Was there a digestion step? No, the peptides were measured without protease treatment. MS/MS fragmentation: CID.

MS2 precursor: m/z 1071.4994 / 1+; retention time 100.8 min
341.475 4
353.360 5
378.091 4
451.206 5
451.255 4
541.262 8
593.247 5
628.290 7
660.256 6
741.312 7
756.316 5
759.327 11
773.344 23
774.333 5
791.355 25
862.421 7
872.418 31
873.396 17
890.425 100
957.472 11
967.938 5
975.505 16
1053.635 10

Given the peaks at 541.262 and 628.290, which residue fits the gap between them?
Delta = 87.028; match: serine (S) (residue mass 87.032).

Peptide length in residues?
Number of residues: 9.

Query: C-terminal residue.
Y, tyrosine.

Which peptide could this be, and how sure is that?
NPTDISYVY
How sure: 98%

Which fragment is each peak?
- 541.262: b5
- 628.290: b6
- 791.355: b7
- 890.425: b8
- 773.344: b7-H2O
- 774.333: b7-NH3
- 872.418: b8-H2O
- 873.396: b8-NH3

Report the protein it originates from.
Vacuolar protein sorting-associated protein 33A (VPS33A, Q96AX1), residues 481 to 489.

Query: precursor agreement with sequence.
Calculation gives m/z 1071.4993, hence an error of +0.1 ppm.

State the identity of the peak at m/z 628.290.
m/z 628.290 corresponds to b6, i.e. the first 6 residues (NPTDIS), charge 1+.

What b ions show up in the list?
b5, b6, b7 and b8.